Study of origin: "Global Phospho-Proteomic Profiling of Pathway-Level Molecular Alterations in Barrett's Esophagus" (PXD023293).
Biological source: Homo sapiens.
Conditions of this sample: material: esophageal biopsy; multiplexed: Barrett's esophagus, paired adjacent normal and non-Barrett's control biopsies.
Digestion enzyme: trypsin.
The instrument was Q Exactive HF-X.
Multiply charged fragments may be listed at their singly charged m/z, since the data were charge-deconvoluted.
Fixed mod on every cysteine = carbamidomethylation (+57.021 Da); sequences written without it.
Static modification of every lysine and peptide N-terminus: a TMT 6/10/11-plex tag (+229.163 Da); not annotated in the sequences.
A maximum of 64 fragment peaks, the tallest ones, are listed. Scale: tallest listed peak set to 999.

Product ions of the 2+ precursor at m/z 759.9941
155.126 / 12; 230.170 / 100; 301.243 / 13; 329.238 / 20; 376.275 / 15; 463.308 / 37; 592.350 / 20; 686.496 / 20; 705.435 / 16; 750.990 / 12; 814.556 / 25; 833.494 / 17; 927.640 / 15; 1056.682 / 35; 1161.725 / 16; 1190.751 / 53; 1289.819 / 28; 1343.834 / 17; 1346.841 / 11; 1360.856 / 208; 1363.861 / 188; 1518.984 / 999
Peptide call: VKQIESK (0.98)
PTMs: only the fixed ones
Matched intensity: 74%
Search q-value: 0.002
Taxon: Homo sapiens
Neutral mass: 1517.974 Da
Order taken from the database: none
Assignments: 1518.984 prec | 230.170 tag ion | 1190.751 y6 | 463.308 y2 | 1056.682 b5 | 814.556 b3 | 592.350 y3 | 329.238 b1 | 686.496 b2 | 833.494 y5 | 705.435 y4 | 376.275 y1 | 927.640 b4 | 301.243 a1 | 750.990 prec-18(2+)